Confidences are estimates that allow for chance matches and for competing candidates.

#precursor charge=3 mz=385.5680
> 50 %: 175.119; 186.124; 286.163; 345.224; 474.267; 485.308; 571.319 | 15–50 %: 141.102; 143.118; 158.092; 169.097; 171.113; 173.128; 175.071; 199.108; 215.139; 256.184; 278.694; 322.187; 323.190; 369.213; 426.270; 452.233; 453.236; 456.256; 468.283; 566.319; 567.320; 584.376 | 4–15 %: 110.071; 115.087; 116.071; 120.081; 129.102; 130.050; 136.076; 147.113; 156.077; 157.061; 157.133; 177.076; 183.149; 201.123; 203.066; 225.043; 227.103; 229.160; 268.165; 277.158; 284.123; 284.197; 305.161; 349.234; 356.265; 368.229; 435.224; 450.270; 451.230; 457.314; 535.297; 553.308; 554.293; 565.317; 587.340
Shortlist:
#1 SLK(cam)VVPEGIR, likely
#2 (cam)-SLKVVPEGIR, unlikely
The peaks do not settle the modification site.
Observed mass: 1153.682 Da
Fragment matches, taking the likeliest candidate: 571.319 = y5, 175.119 = y1, 345.224 = y3, 474.267 = y4, 485.308 = b4, 286.163 = y5^2, 173.128 = a2, 171.113 = int. GI, 369.213 = b3-17, 584.376 = b5, 456.256 = y4-18, 143.118 = int. GI-28, 158.092 = y1-17, 199.108 = int. PE-28, 468.283 = b4-17, 227.103 = int. PE, 368.229 = b3-18, 277.158 = y5-18^2, 554.293 = y5-17, 284.123 = int. PEG, 201.123 = b2, 457.314 = a4, 553.308 = y5-18

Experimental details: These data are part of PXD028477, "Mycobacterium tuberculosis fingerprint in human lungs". Species listed for the study: Homo sapiens and Mycobacterium tuberculosis H37Rv. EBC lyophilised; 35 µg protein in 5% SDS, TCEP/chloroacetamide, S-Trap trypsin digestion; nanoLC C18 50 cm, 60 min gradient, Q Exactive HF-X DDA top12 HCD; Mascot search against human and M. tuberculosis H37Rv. The sample: material: exhaled breath condensate; extract: total protein, trypsin digest. For digestion, trypsin was used. The measurements were made on Q Exactive HF-X.